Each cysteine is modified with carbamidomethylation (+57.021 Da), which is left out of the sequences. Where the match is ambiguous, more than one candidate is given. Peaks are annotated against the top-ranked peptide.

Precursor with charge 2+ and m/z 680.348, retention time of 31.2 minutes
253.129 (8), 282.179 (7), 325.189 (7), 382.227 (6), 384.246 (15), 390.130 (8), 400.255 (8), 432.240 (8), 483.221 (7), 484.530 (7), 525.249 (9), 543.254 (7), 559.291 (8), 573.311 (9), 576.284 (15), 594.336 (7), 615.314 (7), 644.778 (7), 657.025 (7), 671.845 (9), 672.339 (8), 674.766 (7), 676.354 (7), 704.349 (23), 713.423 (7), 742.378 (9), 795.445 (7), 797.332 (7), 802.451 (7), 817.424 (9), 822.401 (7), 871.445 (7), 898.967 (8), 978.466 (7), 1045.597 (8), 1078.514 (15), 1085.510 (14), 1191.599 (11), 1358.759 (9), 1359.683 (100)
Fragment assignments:
* 576.284 = y(4)
* 704.349 = y(5) +Q
* 817.424 = y(6) +I
* 1078.514 = y(8) +TC
* 1191.599 = y(9) +I
* 282.179 = b(3) +PAI
* 543.254 = b(5) +TC
* 871.445 = b(8) +IQS
* 525.249 = b(5)-H2O
* 671.845 = precursor-NH3 2+
* 1359.683 = precursor
Peptide: PAITCIQSQWR
Reliability: secure
PTMs: only the fixed ones; Molecular formula: C59H94N18O17S; Calculated monoisotopic mass: 1358.6765 Da; Intensity explained: 48%; Cleavages seen: 6 of 10; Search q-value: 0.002; Protein: Ras GTPase-activating-like protein IQGAP1 (Iqgap1, Q9JKF1); Taxon: Mus musculus

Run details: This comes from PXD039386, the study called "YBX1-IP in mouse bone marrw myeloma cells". In terms of species, the sample is from Mus musculus. Recorded for this sample: material: bone marrow myeloma cells; treatment: immunoprecipitation with anti-YBX1 antibody; extract: YBX1 immunoprecipitate, in-gel trypsin digest. The enzyme used for digestion was trypsin. Run on Q Exactive HF, fragmented with CID.